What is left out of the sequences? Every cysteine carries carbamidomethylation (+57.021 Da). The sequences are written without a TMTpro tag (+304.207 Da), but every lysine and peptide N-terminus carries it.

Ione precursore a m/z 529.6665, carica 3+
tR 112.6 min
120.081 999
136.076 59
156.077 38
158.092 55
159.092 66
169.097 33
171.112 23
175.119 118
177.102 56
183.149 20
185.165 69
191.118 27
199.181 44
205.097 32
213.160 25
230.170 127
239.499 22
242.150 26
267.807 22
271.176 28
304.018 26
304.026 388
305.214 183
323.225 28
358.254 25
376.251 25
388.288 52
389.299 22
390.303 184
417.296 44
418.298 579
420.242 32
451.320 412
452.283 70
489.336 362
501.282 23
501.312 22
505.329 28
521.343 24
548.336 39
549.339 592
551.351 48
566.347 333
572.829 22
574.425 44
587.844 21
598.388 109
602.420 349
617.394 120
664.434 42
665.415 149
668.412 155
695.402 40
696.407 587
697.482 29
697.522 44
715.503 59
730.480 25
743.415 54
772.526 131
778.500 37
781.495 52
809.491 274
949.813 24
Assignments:
- y1 +K, 451.320
- y2 +D, 566.347
- y3 +V, 665.415
- y4 +L, 778.500
- b1 +I, 418.298
- b2 +M, 549.339
- b3 +F, 696.407
- b4 +L, 809.491
- y2-H2O, 548.336
- a1, 390.303
- a2, 521.343
- a3, 668.412
- a4, 781.495
- internal LV-CO, 185.165
- internal LV, 213.160
- immonium F, 120.081
- whole tag, 305.214
ID: IMFLLVDK (confident)
Modified residues: only the fixed ones | Calculated monoisotopic mass: 1585.9763 Da | Mass error: +0.9 ppm | Cleavages seen: 7 of 7 | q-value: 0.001 | Residues whose order the peaks leave open: none

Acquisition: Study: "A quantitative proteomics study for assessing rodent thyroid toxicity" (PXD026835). Derived from Rattus norvegicus. Recorded for this sample: strain: Wistar (RjHan:WI), male; material: liver; fraction: 1. The peptides result from digestion with trypsin. The measurements used Q Exactive HF as the mass spectrometer and HCD for fragmentation.